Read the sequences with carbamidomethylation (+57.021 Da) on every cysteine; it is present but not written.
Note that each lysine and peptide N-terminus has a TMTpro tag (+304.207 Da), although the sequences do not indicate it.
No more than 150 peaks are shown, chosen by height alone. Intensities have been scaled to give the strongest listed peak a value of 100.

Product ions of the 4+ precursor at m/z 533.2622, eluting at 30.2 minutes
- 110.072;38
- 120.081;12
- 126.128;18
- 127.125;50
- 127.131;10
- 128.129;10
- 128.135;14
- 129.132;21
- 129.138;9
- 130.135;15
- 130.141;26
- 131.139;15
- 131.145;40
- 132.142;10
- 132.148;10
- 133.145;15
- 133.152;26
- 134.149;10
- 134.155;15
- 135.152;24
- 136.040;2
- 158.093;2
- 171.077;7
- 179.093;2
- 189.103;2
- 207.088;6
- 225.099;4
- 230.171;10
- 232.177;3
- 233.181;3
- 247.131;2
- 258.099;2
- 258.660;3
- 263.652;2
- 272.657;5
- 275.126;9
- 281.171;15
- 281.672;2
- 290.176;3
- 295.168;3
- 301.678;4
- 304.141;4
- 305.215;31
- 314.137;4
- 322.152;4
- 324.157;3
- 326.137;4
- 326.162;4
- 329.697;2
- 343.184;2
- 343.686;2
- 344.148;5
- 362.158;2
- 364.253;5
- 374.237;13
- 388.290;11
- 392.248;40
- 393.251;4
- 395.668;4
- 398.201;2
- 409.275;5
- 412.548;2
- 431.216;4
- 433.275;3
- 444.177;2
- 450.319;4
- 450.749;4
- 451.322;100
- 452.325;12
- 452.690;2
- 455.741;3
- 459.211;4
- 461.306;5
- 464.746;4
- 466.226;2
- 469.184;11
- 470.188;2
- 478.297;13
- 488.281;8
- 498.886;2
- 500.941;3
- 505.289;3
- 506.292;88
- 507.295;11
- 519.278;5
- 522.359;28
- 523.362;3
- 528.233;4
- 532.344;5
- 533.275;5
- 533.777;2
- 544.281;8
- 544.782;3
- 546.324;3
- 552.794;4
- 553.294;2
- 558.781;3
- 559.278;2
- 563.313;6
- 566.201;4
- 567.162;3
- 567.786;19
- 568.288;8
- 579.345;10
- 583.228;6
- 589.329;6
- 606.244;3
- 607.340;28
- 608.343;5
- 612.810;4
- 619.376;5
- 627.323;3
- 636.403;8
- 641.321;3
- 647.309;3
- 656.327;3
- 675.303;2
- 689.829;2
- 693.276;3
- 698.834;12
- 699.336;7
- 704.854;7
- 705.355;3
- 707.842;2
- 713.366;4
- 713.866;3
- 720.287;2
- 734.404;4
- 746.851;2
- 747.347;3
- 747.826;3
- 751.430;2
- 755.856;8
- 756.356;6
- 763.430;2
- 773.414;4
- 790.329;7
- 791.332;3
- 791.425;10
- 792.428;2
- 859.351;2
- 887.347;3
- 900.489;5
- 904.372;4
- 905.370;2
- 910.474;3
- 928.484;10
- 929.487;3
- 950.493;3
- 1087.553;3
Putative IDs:
#1 SNTPSHHS[Phospho]FDNAK (near certain, 99%)
Mods: phosphorylation on S8; Formula: C76[13C]14H139N22[15N]4O31P; Calculated monoisotopic mass: 2129.0188 Da; Matched intensity: 76%; Bonds covered: 9 of 12; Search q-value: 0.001; Taxon: Plasmodium falciparum; Precursor neutral mass: 2129.020 Da; Residues the ladder does not order: P4-S5, H7-F9
Fragment annotation: 110.07 -> Imm-H; 120.08 -> Imm-F; 126.13 -> reporter ion; 127.13 -> reporter ion; 127.13 -> reporter ion; 128.13 -> reporter ion; 128.14 -> reporter ion; 129.13 -> reporter ion; 129.14 -> reporter ion; 130.14 -> reporter ion; 130.14 -> reporter ion; 131.14 -> reporter ion; 131.15 -> reporter ion; 132.14 -> reporter ion; 132.15 -> reporter ion; 133.15 -> reporter ion; 133.15 -> reporter ion; 134.15 -> reporter ion; 134.16 -> reporter ion; 135.15 -> reporter ion; 207.09 -> int. SH-H2O; 225.10 -> int. SH; 247.13 -> int. HH-CO; 275.13 -> int. HH; 304.14 -> int. PSH-H2O; 305.22 -> tag ion; 322.15 -> int. PSH; 344.15 -> int. SHH-H2O; 362.16 -> int. SHH; 364.25 -> a1; 392.25 -> b1; 393.25 -> b1 M+1; 451.32 -> y1; 452.33 -> y1 M+1; 455.74 -> b6-H2O++; 459.21 -> int. PSHH; 464.75 -> b6++; 478.30 -> a2; 488.28 -> b2-H2O; 498.89 -> b10+++; 506.29 -> b2; 507.30 -> b2 M+1; 522.36 -> y2; 523.36 -> y2 M+1; 552.79 -> y7-H3PO4++; 553.29 -> y7-H3PO4++ M+1; 567.16 -> int. HS[Phospho]FD; 567.79 -> b8-H3PO4++; 568.29 -> b8-H3PO4++ M+1; 579.35 -> a3; 589.33 -> b3-H2O; 607.34 -> b3; 608.34 -> b3 M+1; 619.38 -> y3-NH3; 636.40 -> y3; 641.32 -> b9-H3PO4++; 698.83 -> b10-H3PO4++; 699.34 -> b10-H3PO4++ M+1; 713.37 -> y10-H3PO4++; 713.87 -> y10-H3PO4++ M+1; 734.40 -> y4-NH3; 747.83 -> b10++; 751.43 -> y4; 755.86 -> b11-H3PO4++; 756.36 -> b11-H3PO4++ M+1; 763.43 -> a5; 773.41 -> b5-H2O; 791.43 -> b5; 792.43 -> b5 M+1; 900.49 -> a6; 910.47 -> b6-H2O; 928.48 -> b6; 929.49 -> b6 M+1

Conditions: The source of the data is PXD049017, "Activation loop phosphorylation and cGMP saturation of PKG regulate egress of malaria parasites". Sample origin: Plasmodium falciparum 3D7. Experimental condition: strain: 3D7; material: schizonts; treatment: compound 2 for 2 h then washout for 15 min; extract: phosphopeptides (SMOAC TiO2 and Fe-NTA), high pH reversed-phase fraction; tmt mix: PKG-GFP control, pkg T695A and pkg T695E lines (rapamycin treated), 3 biological x 2 technical replicates; fraction: 4. Proteins were cut into peptides with trypsin. Tandem mass spectra were obtained on Orbitrap Eclipse by means of HCD fragmentation.